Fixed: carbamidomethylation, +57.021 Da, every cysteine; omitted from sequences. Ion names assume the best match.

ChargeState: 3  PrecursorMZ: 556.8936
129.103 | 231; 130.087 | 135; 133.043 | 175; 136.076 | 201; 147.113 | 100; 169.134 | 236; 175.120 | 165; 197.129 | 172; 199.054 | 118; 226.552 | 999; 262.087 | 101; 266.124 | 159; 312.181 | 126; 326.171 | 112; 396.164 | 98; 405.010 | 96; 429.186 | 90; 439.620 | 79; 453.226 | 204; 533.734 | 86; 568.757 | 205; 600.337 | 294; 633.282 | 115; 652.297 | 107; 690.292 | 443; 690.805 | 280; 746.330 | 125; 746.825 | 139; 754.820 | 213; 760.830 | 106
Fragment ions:
m/z 133.043: a(1)
m/z 136.076: immonium Y
m/z 175.120: y(1)
m/z 262.087: a(2)
m/z 453.226: y(7)(2+)
m/z 568.757: y(9)(2+)
m/z 633.282: y(10)(2+)
m/z 652.297: y(5)
m/z 690.292: y(11)(2+)
m/z 754.820: y(12)(2+)
Peptide: CENEACPRPGCYR (confidence 99%)
Modified residues: only the fixed ones | Formula: C65H101N23O23S3 | Calculated mass: 1667.6603 Da | Precursor mass error: -0.8 ppm | Explained intensity: 34% | Backbone bonds with an ion: 7 of 12 | Measured neutral mass: 1667.659 Da | Order taken from the database: A5-C6, P7-R8, P9-Y12

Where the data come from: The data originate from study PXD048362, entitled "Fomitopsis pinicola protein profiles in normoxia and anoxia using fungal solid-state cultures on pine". Derived from Fomitopsis pinicola. Digestion protease: trypsin. The instrument was Orbitrap Exploris 480.